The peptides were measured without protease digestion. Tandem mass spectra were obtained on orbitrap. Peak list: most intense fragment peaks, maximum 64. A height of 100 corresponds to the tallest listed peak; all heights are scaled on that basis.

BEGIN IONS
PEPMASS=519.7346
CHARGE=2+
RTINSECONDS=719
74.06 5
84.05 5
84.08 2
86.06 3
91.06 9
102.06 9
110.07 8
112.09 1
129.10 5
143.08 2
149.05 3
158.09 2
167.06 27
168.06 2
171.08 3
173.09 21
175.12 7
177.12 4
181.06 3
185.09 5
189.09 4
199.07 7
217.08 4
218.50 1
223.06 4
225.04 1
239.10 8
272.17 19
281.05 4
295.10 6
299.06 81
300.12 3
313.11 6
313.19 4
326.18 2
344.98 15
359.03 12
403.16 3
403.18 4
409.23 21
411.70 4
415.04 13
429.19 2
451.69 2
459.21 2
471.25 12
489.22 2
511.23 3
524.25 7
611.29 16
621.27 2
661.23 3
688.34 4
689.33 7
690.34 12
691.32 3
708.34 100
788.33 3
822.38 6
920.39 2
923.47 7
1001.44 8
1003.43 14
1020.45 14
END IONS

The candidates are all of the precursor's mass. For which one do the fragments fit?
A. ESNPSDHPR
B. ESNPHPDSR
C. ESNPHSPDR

A: ESNPSDHPR.

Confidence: confident
Annotation: immonium E-H2O 84.05, a1 102.06, immonium H 110.07, immonium R-NH3 112.09, y1-NH3 158.09, y1 175.12, PS internal 185.09, a2 189.09, b2-H2O 199.07, b2 217.08, y2 272.17, PSD internal 300.12, b3-H2O 313.11, y7-NH3^2+ 403.18, y3 409.23, y7^2+ 411.70, precursor-NH3^2+ 511.23, y4 524.25, y5 611.29, y6-H2O 690.34, y6-NH3 691.32, y6 708.34, y7 822.38